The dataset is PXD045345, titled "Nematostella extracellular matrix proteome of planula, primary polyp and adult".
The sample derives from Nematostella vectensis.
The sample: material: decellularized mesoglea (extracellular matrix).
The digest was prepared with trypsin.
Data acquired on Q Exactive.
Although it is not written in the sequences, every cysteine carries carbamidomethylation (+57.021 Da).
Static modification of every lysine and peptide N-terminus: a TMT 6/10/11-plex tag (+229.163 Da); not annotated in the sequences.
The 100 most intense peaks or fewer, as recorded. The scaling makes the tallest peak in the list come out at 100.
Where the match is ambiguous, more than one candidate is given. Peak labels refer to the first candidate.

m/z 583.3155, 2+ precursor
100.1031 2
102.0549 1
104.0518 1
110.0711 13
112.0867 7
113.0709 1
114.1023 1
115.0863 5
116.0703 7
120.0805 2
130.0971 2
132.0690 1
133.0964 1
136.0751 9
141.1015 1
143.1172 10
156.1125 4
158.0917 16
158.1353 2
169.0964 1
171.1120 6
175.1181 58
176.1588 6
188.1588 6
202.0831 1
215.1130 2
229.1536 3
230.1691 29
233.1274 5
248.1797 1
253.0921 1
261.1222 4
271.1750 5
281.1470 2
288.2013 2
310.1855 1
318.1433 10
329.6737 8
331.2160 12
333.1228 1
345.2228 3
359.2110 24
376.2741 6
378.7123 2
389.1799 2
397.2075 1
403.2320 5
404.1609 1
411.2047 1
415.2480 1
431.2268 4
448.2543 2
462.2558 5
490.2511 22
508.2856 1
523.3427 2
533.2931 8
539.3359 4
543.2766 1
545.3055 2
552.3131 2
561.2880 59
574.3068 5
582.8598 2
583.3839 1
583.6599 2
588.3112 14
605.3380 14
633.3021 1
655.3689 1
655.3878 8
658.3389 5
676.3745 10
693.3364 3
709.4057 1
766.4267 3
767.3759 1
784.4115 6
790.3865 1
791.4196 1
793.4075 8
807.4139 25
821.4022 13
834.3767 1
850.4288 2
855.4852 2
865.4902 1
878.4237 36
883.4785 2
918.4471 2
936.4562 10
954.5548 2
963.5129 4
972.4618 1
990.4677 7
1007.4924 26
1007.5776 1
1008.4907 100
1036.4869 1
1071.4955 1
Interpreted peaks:
y1: 175.1181
y2: 288.2013
y3: 345.2228
y4: 508.2856
y5: 605.3380
y6: 676.3745
y7: 807.4139
b1: 359.2110
b2: 490.2511
b3: 561.2880
b4: 658.3389
b5: 821.4022
b6: 878.4237
y1-NH3: 158.0917
y2-NH3: 271.1750
y5-NH3: 588.3112
y7-NH3: 790.3865
b3-H2O: 543.2766
a1: 331.2160
a2: 462.2558
a3: 533.2931
a5: 793.4075
a6: 850.4288
p-H2O^2+: 574.3068
internal AP-CO: 141.1015
internal GI-CO: 143.1172
internal AP: 169.0964
internal GI: 171.1120
internal PY-CO: 233.1274
internal PY: 261.1222
internal PYG: 318.1433
internal APYG: 389.1799
internal PYGI: 431.2268
immonium E: 102.0549
immonium M: 104.0518
immonium R-NH3: 112.0867
immonium Y: 136.0751
cleaved tag: 230.1691
Leading candidate: EMAPYGIR
Match probability: 99%
Competing matches: none in contention
Modified residues: only the fixed ones | Elemental formula: C49[13C]4H85N12[15N]O14S | Theoretical neutral mass: 1164.6164 Da | Precursor error: +0.0 ppm | Matched intensity: 60% | Cleavages seen: 7 of 7 | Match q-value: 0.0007 | Source protein: Uncharacterized protein (NEMVEDRAFT_v1g160897, A7RNE0) | Protein's organism: Nematostella vectensis | Measured neutral mass: 1164.616 Da | Order taken from the database: none